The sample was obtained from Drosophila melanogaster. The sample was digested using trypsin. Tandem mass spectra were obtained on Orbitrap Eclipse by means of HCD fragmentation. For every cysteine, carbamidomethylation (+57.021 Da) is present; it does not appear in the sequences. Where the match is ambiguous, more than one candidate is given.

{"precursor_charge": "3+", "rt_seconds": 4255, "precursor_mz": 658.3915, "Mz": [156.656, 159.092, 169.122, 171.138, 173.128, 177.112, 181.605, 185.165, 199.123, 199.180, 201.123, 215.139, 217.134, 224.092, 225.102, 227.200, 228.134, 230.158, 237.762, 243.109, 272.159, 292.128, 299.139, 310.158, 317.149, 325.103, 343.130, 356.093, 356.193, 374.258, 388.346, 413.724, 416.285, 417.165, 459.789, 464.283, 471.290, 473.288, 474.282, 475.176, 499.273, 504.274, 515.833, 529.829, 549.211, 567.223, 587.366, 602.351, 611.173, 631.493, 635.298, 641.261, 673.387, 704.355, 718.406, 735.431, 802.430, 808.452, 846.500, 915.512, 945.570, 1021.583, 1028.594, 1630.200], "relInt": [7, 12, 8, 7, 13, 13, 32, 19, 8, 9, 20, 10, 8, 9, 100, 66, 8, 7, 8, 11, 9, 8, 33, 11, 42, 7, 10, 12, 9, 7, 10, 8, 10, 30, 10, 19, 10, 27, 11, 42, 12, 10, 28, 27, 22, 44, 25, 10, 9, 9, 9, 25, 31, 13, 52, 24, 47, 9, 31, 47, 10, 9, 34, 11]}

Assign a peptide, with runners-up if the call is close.
ARFVIMKVLLEAGEGLVK (very high, 99%)

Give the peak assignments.
  416.285 y4
  602.351 y6
  673.387 y7
  802.430 y8
  915.512 y9
  1028.594 y10
  474.282 b4
  587.366 b5
  718.406 b6
  846.500 b7
  945.570 b8
  473.288 b8²⁺
  529.829 b9²⁺
  464.283 b8-H2O²⁺

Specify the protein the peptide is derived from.
Dipeptidyl peptidase 3 (DppIII, Q9VHR8), residues 629 to 646 (shared; other genes: 2).

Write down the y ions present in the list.
y4, y6, y7, y8, y9 and y10.